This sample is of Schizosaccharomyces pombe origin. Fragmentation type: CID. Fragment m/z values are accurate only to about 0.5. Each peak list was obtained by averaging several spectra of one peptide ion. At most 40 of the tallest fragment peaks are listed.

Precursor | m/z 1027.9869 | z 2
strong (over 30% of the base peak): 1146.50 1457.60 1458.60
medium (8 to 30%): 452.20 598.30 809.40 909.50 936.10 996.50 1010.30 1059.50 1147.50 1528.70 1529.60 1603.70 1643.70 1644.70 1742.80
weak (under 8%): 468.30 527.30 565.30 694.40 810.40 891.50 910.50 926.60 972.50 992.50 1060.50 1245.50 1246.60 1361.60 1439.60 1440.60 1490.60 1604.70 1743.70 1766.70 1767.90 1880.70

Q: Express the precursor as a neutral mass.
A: First m/z − 1.00728, then × 2: 2053.959 Da.

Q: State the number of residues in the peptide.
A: A total of 18 residues.

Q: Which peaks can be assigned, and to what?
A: y3 at 452.20, b5 at 527.30, y4 at 565.30, b6 at 598.30, y5 at 694.40, y6 at 809.40, b8 at 810.40, b9-H2O at 891.50, b9 at 909.50, b9 iso1 at 910.50, y16^2 at 936.10, y7 at 972.50, y17^2 at 992.50, b10 at 996.50, y8 at 1059.50, y8 iso1 at 1060.50, y9 at 1146.50, y9 iso1 at 1147.50, y10 at 1245.50, b12 at 1246.60, b13 at 1361.60, y12-H2O at 1439.60, y12-NH3 at 1440.60, y12 at 1457.60, y12 iso1 at 1458.60, b14 at 1490.60, y13 at 1528.70, y13 iso1 at 1529.60, b15 at 1603.70, b15 iso1 at 1604.70, y14 at 1643.70, y14 iso1 at 1644.70, y15 at 1742.80, y15 iso1 at 1743.70, b16 at 1766.70, b17 at 1880.70

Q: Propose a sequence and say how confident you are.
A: ALQVDAPDVSSYDELYNR (confidence 0.99)